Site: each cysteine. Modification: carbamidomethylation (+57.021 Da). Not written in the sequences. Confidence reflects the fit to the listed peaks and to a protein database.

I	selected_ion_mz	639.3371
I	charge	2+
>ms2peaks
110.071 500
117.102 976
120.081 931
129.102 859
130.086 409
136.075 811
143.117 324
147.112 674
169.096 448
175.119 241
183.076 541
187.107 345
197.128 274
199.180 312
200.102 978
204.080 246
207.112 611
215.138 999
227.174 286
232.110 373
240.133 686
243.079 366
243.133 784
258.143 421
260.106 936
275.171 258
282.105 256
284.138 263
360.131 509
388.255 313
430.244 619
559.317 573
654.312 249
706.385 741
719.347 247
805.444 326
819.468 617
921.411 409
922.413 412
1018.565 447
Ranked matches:
* VCAQLFGNIQK, probability 0.99
Formula: C56H92N16O16S
Mass error: -0.1 ppm
Matched intensity: 40%
Cleavages seen: 7 of 10
Protein match: DNA-directed RNA polymerase subunit (I7AW10)
Position in protein: 454-464
Neutral mass: 1276.660 Da
Explained peaks: 147.112 = y1 | 275.171 = y2 | 388.255 = y3 | 559.317 = y5 | 706.385 = y6 | 819.468 = y7 | 1018.565 = y9 | 260.106 = b2 | 719.347 = b6 | 129.102 = y1-H2O | 130.086 = y1-NH3 | 258.143 = y2-NH3 | 232.110 = a2 | 360.131 = int. CAQ | 120.081 = immonium F

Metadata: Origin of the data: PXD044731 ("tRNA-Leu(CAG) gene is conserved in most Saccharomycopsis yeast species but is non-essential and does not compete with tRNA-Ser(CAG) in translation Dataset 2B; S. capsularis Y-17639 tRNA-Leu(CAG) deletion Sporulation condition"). The sample comes from Saccharomycopsis capsularis. Experimental condition: strain: NRRL Y-17639; genotype: tRNA-Leu(CAG) deletion; material: cells; treatment: sporulation condition; medium: YM agar; time: 24 days at 25 °C. The protein sample was treated with trypsin for digestion. The experiment used Q Exactive as its mass spectrometer. Multiply charged fragments may be listed at their singly charged m/z, since the data were charge-deconvoluted.